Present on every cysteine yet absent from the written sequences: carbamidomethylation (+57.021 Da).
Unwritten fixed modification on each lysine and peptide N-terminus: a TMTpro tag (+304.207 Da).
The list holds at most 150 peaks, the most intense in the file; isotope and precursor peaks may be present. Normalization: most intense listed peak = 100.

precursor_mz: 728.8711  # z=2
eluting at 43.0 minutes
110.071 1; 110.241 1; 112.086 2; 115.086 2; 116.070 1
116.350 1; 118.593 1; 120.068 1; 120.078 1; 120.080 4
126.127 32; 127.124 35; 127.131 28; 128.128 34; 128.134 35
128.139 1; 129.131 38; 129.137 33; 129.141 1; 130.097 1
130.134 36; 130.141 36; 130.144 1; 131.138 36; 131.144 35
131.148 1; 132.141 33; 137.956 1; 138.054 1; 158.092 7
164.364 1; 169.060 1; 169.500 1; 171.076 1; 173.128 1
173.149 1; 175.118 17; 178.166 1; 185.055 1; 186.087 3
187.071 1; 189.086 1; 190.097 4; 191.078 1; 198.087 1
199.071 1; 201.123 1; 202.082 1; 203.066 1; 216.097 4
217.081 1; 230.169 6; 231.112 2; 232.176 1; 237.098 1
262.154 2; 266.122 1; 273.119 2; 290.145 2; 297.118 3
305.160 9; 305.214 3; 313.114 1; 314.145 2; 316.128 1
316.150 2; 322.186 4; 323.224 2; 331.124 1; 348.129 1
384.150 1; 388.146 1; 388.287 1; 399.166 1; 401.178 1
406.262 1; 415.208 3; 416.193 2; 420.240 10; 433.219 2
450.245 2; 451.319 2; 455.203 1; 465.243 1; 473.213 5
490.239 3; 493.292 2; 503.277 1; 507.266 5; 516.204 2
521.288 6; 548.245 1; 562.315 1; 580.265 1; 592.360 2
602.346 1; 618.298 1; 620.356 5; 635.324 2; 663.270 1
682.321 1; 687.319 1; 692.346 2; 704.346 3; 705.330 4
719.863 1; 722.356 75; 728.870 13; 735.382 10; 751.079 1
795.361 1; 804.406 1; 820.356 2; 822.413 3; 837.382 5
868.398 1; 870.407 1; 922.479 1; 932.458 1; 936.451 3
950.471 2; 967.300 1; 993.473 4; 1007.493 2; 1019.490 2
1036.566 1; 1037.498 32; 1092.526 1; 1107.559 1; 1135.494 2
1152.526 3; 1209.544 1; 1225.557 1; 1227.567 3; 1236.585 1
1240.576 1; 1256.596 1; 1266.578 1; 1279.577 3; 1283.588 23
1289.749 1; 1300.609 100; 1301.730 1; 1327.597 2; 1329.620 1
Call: DTVDSQGQFR
Confidence in the match: 99%
Other candidates: none
Modifications: only the fixed ones | Mass error: -0.1 ppm | Intensity explained: 75% | Backbone bonds with an ion: 9 of 9 | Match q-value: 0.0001 | Source protein: Dynein axonemal assembly factor 5 (Dnaaf5, B9EJR8) | Measured neutral mass: 1455.728 Da | Stretches of unproven order: none
Explained peaks:
112.086 imm(R-NH3)
120.080 imm(F)
126.127 tag reporter
127.124 tag reporter
127.131 tag reporter
128.128 tag reporter
128.134 tag reporter
128.139 tag reporter
129.131 tag reporter
129.137 tag reporter
129.141 tag reporter
130.134 tag reporter
130.141 tag reporter
130.144 tag reporter
131.138 tag reporter
131.144 tag reporter
131.148 tag reporter
132.141 tag reporter
158.092 y1-NH3
173.128 internal TV-CO
175.118 y1
185.055 internal DS-H2O
186.087 internal QG
198.087 internal SQ-H2O
201.123 internal TV
203.066 internal DS
216.097 internal SQ
273.119 internal SQG
305.160 y2-NH3
305.214 intact tag
313.114 internal DSQ-H2O
314.145 internal QGQ
316.150 internal TVD
322.186 y2
331.124 internal DSQ
388.146 internal DSQG
401.178 internal SQGQ
420.240 b1
433.219 y3-NH3
450.245 y3
490.239 y4-NH3
493.292 a2
503.277 b2-H2O
507.266 y4
521.288 b2
592.360 a3
602.346 b3-H2O
618.298 y5-NH3
620.356 b3
635.324 y5
704.346 y6-H2O
705.330 y6-NH3
719.863 prec-H2O²⁺
722.356 y6
728.870 prec²⁺
735.382 b4
804.406 b5-H2O
820.356 y7-NH3
822.413 b5
837.382 y7
922.479 a6
932.458 b6-H2O
936.451 y8
950.471 b6
1007.493 b7
1019.490 y9-H2O
1037.498 y9

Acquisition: Sample from Mus musculus. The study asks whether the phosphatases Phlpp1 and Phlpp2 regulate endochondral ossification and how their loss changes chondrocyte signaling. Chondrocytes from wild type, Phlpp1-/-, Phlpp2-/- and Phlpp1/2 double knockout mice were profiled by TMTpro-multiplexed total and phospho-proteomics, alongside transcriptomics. Sample details: material: chondrocytes; extract: total protein (unenriched); fraction: 12. Digestion: trypsin. The peptides were measured on Orbitrap Fusion Lumos.